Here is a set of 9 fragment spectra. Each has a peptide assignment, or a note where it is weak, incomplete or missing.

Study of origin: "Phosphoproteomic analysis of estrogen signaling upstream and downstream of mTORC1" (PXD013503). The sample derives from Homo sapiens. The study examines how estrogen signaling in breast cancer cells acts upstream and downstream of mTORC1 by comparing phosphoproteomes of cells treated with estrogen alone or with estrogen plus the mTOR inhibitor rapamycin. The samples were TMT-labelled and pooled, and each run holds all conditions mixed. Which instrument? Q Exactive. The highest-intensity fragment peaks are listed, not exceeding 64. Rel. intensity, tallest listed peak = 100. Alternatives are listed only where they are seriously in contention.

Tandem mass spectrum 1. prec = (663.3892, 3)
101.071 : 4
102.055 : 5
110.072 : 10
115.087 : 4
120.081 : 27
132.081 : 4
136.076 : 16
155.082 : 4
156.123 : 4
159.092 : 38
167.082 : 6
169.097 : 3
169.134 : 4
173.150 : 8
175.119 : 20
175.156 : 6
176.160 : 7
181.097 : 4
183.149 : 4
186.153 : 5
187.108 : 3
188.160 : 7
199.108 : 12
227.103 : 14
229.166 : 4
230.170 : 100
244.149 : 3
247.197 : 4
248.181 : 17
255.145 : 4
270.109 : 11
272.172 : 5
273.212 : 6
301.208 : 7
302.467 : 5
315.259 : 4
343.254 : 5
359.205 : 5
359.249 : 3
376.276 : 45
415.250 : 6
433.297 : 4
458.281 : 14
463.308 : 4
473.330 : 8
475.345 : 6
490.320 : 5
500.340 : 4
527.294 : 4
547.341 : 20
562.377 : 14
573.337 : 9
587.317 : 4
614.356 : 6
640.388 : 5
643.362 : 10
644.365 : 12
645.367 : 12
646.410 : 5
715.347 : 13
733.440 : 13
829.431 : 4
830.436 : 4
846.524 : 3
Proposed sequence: unassigned

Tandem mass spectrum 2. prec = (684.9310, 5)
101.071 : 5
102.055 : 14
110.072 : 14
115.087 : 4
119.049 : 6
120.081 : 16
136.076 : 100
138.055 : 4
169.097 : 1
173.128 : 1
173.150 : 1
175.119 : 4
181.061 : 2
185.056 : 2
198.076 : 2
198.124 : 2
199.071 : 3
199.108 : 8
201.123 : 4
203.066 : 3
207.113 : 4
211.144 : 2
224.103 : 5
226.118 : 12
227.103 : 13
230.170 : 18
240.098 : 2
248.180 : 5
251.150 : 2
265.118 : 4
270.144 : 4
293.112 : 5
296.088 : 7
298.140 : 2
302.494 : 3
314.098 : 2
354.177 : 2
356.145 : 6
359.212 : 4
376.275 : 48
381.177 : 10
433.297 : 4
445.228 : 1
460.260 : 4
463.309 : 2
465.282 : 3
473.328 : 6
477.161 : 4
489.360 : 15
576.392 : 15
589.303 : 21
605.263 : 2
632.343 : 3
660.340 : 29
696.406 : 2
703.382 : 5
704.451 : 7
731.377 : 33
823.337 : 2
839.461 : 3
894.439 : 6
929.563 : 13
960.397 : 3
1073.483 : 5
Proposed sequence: no confident match

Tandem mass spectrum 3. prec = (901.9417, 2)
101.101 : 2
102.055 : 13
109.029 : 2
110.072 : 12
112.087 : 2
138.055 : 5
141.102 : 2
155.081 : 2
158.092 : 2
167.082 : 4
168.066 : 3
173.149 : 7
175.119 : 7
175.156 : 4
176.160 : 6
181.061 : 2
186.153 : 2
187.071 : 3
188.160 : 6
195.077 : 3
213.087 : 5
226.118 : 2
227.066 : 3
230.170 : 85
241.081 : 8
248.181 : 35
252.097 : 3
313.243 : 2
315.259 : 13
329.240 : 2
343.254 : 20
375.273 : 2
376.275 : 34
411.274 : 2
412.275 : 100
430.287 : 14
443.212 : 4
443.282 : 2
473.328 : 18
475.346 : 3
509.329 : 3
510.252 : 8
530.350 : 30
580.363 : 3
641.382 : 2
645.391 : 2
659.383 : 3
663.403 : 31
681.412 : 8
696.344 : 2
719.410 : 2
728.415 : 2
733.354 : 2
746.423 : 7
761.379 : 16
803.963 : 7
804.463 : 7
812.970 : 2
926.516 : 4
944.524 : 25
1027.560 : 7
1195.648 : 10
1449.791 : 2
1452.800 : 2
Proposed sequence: [+229.1629]-LS[+79.9663]PAT[+79.9663]PTSEGPK[+229.1629]
Match probability: 95%
Error: +1.0 ppm
Source protein: Zinc finger protein 687 (ZNF687, Q8N1G0)
Order not shown by the fragments: P3-T5, P6-T7, S8-E9
Fragment annotation:
- 376.275: y1
- 473.328: y2
- 530.350: y3
- 746.423: y5
- 944.524: y7
- 343.254: b1
- 510.252: b2
- 641.382: y4-H2O
- 728.415: y5-H2O
- 926.516: y7-H2O
- 1027.560: y8-H3PO4
- 1195.648: y10-H3PO4
- 412.275: b2-H3PO4
- 509.329: b3-H3PO4
- 580.363: b4-H3PO4
- 761.379: b5-H3PO4
- 315.259: a1
- 155.081: GP internal
- 187.071: EG internal
- 102.055: imm. E
- 230.170: cleaved tag

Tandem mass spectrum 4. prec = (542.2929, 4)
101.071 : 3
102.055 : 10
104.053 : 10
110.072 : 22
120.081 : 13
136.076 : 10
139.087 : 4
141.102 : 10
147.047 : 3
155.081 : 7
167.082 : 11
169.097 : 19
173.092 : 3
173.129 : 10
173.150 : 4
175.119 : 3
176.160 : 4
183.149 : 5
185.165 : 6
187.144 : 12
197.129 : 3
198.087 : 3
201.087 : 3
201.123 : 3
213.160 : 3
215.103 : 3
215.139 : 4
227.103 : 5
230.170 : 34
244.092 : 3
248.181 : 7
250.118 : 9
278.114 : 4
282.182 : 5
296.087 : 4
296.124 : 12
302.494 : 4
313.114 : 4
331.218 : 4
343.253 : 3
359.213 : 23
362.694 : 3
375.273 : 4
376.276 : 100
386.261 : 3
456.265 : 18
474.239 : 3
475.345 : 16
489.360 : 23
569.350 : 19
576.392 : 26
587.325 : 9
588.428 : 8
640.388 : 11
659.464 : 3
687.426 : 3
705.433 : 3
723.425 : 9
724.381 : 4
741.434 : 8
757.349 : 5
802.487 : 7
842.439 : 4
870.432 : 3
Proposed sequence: no peptide assigned

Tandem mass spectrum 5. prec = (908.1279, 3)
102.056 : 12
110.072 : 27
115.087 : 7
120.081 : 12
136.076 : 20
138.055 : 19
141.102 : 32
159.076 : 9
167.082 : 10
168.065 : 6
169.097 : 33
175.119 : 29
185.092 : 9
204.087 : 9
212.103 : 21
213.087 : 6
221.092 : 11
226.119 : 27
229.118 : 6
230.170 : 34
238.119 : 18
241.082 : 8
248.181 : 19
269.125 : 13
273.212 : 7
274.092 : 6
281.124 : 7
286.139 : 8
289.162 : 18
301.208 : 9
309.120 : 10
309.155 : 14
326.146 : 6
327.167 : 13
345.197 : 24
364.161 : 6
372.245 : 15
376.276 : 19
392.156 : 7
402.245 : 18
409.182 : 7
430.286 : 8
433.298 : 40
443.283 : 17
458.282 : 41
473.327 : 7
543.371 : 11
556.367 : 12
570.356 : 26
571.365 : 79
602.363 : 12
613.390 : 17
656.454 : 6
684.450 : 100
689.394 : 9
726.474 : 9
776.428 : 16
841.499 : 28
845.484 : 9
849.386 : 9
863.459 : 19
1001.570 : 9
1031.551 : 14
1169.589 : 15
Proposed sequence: none found

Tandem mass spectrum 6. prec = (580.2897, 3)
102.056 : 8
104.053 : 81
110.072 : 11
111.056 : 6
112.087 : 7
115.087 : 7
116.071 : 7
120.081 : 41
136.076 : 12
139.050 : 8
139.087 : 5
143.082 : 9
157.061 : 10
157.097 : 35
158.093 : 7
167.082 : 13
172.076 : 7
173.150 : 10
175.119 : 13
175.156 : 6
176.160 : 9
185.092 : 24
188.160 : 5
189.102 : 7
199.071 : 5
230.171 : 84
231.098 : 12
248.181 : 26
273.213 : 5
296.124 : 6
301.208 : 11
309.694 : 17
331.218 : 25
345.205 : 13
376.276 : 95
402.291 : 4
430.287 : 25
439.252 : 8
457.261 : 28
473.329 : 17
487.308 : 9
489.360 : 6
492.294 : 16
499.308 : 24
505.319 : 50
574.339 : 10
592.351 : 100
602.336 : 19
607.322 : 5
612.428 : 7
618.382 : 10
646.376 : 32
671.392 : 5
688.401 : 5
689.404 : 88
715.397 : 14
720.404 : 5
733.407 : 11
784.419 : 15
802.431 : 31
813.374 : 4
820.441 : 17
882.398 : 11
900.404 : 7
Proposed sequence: no confident match

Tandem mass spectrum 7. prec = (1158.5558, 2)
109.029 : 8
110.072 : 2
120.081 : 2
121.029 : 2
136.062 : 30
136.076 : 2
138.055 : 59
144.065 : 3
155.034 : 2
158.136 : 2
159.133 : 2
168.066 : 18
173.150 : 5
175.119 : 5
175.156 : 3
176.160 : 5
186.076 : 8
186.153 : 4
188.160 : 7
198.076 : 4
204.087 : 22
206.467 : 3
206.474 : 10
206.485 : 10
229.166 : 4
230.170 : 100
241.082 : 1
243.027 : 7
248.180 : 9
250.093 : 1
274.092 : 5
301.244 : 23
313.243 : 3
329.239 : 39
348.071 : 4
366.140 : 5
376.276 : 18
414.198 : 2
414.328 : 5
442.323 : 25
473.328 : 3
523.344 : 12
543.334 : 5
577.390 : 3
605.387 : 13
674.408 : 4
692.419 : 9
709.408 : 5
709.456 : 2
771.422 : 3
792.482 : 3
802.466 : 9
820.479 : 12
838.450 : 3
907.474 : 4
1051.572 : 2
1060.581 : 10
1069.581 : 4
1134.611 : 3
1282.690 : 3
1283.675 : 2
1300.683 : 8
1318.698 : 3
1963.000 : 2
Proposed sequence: [+229.1629]-VIYSQPS[+79.9663]ARS[+79.9663]EGEFK[+229.1629]
Match probability: 90%
Close rivals: [+229.1629]-VIYS[+79.9663]QPSARS[+79.9663]EGEFK[+229.1629] (confidence 10%)
The fragments leave the site open.
Error: -1.5 ppm
Source protein: Junctional adhesion molecule A (F11R, Q9Y624)
Order not shown by the fragments: P6-S10, G12-E13
Fragment annotation (best match):
- 376.276: y1
- 523.344: y2
- 709.408: y4
- 838.450: y5
- 329.239: b1
- 442.323: b2
- 605.387: b3
- 692.419: b4
- 820.479: b5
- 907.474: y6-H3PO4
- 1134.611: y8-H3PO4
- 674.408: b4-H2O
- 802.466: b5-H2O
- 301.244: a1
- 414.328: a2
- 577.390: a3
- 792.482: a5
- 120.081: imm. F
- 136.076: imm. Y
- 230.170: cleaved tag

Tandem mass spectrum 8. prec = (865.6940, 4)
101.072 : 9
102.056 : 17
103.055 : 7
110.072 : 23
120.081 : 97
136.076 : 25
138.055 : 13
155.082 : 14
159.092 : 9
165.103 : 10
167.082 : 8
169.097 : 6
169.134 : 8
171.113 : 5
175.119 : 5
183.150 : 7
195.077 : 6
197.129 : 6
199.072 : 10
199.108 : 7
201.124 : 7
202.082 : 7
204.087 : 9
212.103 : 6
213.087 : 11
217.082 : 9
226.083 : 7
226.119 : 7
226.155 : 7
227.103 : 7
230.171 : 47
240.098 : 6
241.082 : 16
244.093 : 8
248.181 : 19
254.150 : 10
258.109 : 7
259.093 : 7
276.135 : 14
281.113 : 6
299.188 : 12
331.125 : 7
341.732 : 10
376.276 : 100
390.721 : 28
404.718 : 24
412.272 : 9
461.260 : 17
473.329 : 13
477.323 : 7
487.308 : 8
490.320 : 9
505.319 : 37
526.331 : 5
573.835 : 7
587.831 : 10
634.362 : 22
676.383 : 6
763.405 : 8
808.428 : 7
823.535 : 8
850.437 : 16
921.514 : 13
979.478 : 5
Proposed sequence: not identified

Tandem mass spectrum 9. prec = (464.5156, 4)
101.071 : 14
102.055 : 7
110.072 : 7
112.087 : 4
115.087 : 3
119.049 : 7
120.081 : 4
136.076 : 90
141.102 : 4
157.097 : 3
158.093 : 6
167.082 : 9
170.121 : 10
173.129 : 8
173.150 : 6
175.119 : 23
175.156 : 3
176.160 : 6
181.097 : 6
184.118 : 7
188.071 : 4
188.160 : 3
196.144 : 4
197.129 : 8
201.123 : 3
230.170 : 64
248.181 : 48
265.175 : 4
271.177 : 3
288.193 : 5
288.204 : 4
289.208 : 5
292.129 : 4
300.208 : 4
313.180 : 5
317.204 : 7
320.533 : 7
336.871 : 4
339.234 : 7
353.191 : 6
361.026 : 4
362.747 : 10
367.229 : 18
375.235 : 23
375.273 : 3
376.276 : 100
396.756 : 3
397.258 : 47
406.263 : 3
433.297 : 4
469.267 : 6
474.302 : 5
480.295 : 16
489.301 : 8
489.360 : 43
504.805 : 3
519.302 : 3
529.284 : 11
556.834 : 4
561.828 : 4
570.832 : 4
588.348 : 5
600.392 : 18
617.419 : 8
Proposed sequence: [+229.1629]-HK[+229.1629]S[+79.9663]PSYQIK[+229.1629]
Match probability: 95%
Error: -2.2 ppm
Source protein: Anaphase-promoting complex subunit 1 (ANAPC1, Q9H1A4)
Order not shown by the fragments: S3-Y6
Fragment annotation:
- 376.276: y1
- 489.360: y2
- 617.419: y3
- 367.229: b1
- 184.118: b1++
- 362.747: b2++
- 600.392: y3-NH3
- 397.258: b3-H3PO4++
- 489.301: b5-H3PO4++
- 529.284: b5-H2O++
- 570.832: b6-H3PO4++
- 339.234: a1
- 292.129: YQ internal
- 101.071: imm. Q
- 110.072: imm. H
- 136.076: imm. Y
- 230.170: cleaved tag